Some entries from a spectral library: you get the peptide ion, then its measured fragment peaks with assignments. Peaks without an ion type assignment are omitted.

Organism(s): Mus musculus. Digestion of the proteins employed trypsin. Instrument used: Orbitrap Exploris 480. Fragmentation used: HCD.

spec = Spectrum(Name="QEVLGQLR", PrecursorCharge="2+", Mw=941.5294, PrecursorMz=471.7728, mzs=[175.119,230.113,240.099,241.083,258.108,288.203,339.167,340.149,462.767,586.368,685.438], intensities=[39,9,18,8,13,14,10,10,100,66,50], label=["y1","a2","b2-H2O","b2-NH3","b2","y2","b3-H2O","b3-NH3","prec-H2O^2+","y5","y6"])
Estimated confidence: firm, 99%